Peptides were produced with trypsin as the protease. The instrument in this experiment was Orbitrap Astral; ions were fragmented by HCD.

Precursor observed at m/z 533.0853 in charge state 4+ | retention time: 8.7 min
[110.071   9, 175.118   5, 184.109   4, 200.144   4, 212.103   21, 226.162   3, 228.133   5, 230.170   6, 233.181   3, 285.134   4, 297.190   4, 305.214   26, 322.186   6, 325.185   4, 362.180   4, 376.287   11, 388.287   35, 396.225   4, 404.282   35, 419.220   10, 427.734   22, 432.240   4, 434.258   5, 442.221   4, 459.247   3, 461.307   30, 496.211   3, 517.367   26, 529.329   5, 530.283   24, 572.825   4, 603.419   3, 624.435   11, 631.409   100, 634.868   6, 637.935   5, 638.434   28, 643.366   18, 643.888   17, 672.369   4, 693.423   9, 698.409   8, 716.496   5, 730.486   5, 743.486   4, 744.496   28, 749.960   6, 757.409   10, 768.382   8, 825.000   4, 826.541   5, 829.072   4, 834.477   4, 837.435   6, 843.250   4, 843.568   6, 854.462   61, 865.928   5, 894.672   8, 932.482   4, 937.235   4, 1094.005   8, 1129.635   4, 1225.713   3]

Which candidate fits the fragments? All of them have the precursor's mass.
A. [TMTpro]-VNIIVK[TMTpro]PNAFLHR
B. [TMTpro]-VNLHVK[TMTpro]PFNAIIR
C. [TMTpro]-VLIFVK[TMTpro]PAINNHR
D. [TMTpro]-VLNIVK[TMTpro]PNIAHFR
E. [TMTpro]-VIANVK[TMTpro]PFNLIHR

Best fit: D

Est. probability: 99%
Identified fragments: 175.118 = y1+; 322.186 = y2+; 459.247 = y3+; 530.283 = y4+; 643.366 = y5+; 757.409 = y6+; 854.462 = y7+; 427.734 = y7++; 643.888 = y8++; 693.423 = y9++; 749.960 = y10++; 404.282 = b1+; 517.367 = b2+; 631.409 = b3+; 744.496 = b4+; 843.568 = b5+; 638.434 = b6++; 442.221 = y3-NH3+; 837.435 = y7-NH3+; 419.220 = y7-NH3++; 826.541 = b5-NH3+; 376.287 = a1+; 603.419 = a3+; 716.496 = a4+; 184.109 = int PN-CO; 212.103 = int PN; 228.133 = int LN; 285.134 = int HF; 325.185 = int PNI; 396.225 = int PNIA; 110.071 = imm H; 305.214 = tag ion